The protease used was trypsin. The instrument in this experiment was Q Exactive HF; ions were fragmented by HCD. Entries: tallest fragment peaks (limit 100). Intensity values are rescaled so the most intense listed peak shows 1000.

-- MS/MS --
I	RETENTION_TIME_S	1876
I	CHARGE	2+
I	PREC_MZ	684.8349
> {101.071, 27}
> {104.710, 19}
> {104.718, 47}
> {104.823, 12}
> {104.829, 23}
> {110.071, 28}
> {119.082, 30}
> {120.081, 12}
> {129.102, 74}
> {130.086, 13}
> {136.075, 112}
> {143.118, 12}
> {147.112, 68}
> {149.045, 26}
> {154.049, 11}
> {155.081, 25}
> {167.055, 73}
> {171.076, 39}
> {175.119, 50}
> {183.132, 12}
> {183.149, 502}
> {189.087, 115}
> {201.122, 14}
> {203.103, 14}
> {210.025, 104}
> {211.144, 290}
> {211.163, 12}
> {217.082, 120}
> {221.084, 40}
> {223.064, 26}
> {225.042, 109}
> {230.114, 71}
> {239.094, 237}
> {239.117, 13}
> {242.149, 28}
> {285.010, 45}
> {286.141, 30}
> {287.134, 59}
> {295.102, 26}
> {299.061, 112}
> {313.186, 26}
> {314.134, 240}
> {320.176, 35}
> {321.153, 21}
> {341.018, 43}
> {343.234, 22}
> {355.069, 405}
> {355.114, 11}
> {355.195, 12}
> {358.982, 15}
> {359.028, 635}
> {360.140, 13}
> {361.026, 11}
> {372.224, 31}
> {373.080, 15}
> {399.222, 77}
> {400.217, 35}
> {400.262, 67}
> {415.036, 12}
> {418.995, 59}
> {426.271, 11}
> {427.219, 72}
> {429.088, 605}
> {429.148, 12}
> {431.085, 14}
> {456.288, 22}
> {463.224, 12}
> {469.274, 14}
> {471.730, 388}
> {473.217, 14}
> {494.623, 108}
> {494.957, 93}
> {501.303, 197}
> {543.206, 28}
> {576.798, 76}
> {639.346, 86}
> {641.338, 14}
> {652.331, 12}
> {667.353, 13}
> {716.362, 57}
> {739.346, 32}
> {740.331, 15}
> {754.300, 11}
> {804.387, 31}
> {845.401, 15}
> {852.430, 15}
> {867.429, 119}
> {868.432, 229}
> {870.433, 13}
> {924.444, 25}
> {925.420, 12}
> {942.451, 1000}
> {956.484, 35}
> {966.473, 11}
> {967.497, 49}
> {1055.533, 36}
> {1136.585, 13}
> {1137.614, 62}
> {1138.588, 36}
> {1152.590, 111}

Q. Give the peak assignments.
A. 147.112 y1, 343.234 y3, 716.362 y7, 845.401 y8, 942.451 y9, 471.730 y9(2+), 1055.533 y10, 1152.590 y11, 576.798 y11(2+), 217.082 b2, 314.134 b3, 427.219 b4, 129.102 y1-18, 130.086 y1-17, 924.444 y9-18, 925.420 y9-17, 189.087 a2, 286.141 a3, 399.222 a4, 543.206 PESND internal

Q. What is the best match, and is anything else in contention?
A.
#1 SEPIPESNDGPVK (99%)